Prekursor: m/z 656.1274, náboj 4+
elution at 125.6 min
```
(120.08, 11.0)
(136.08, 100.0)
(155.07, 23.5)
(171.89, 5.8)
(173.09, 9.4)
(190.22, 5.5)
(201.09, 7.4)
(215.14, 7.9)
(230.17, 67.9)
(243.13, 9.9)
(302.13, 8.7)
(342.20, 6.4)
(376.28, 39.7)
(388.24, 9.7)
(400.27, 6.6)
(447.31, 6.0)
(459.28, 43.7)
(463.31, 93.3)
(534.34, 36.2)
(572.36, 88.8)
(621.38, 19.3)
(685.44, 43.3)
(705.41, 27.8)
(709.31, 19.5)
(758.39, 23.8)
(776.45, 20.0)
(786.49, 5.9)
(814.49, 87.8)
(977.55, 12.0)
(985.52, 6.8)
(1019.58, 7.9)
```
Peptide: [TMT6plex]-SAAILEYLTAEVLELAGNASK[TMT6plex], probability 0.99
Modifications: a TMT 6/10/11-plex tag on the N-terminus and a TMT 6/10/11-plex tag on K21
Chemical formula: C112[13C]8H199N25[15N]2O37
Theoretical neutral mass: 2620.4729 Da
Precursor mass error: +2.9 ppm
Bond coverage: 11 of 20
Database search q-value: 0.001
Measured neutral mass: 2620.480 Da
Termini: one end was not made by the enzyme
Order not shown by the fragments: S1-A2, L8-L15, G17-N18
Fragment annotation: 136.08 -> immonium Y, 173.09 -> TA internal, 201.09 -> AE internal, 215.14 -> LT internal, 230.17 -> tag ion, 243.13 -> LE internal, 302.13 -> TAE internal, 342.20 -> EVL internal, 376.28 -> y1, 388.24 -> b2, 459.28 -> b3, 463.31 -> y2, 534.34 -> y3, 572.36 -> b4, 685.44 -> b5, 705.41 -> y5, 776.45 -> y6, 786.49 -> a6, 814.49 -> b6, 977.55 -> b7

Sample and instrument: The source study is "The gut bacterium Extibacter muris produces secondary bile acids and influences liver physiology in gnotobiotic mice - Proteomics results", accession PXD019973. Taxonomy: Mus musculus. Sample conditions: material: liver. The protein sample was treated with trypsin for digestion. Mass spectrometer used: Q Exactive HF.